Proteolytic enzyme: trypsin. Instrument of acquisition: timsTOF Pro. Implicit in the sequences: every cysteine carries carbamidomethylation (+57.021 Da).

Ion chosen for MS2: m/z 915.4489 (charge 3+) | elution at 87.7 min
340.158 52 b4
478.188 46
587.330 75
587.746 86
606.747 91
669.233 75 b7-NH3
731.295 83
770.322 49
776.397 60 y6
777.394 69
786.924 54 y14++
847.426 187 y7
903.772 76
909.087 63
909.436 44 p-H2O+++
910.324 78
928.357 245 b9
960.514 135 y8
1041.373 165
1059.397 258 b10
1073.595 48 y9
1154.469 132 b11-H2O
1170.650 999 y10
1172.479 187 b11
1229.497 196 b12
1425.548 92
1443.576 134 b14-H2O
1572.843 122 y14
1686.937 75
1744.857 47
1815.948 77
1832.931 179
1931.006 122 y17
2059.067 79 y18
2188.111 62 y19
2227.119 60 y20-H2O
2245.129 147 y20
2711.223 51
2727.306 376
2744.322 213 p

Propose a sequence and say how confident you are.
{"QPGGCGEQNMIGMTLPLIATHYLDK": "confident"}

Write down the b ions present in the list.
b4, b9, b10, b11 and b12.

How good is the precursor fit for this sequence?
The calculated value is m/z 915.4450, and the resulting error is +4.3 ppm.

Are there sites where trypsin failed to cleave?
No, none.

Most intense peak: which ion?
Ion: y10. m/z: 1170.650. Corresponds to the last 10 residues (PLIATHYLDK), charge 1+.